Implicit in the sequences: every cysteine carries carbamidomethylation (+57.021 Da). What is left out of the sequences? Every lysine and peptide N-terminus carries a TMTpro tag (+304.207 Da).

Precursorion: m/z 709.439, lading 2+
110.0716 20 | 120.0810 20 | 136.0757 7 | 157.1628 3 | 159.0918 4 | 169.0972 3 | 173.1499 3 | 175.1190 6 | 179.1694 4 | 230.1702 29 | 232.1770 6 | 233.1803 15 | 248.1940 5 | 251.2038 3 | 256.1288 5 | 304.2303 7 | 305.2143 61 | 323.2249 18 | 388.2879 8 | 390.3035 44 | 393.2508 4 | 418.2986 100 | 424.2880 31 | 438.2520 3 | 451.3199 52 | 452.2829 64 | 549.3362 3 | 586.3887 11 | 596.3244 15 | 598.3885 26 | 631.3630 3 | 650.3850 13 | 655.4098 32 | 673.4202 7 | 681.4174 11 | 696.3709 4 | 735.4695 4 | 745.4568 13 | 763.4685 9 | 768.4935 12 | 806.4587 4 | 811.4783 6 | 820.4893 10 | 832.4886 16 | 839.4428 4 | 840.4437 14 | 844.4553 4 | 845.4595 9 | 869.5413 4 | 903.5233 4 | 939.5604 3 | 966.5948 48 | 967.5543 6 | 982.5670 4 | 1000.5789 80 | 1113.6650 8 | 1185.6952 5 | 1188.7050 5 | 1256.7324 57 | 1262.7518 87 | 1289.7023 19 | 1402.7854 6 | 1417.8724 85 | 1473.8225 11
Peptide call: FPTIGFK (prob. 0.99)
Monoisotopic mass: 1416.8626 Da | Explained intensity: 42% | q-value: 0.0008 | From protein: Protein AHNAK2 isoform X1 (AHNAK2, A0A9F5IB33) | Measured neutral mass: 1416.863 Da
Peak annotations: 120.0810 [Imm-F]; 305.2143 [intact tag]; 424.2880 [a(1)]; 451.3199 [y(1)]; 452.2829 [b(1)]; 549.3362 [b(2)]; 598.3885 [y(2)]; 650.3850 [b(3)]; 655.4098 [y(3)]; 735.4695 [a(4)]; 745.4568 [b(4)-H2O]; 763.4685 [b(4)]; 768.4935 [y(4)]; 820.4893 [b(5)]; 869.5413 [y(5)]; 939.5604 [a(6)]; 966.5948 [y(6)]; 967.5543 [b(6)]; 1417.8724 [p]

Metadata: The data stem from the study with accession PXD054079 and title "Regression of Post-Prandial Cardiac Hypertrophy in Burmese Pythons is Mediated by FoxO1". Species sampled: Python bivittatus. Recorded for this sample: material: heart ventricle tissue; mixed: pooled feeding timepoints (TMT multiplex). Cleaved with trypsin. Tandem mass spectra were obtained on Q Exactive HF-X. Charge deconvolution was applied to those fragments whose charge was readable.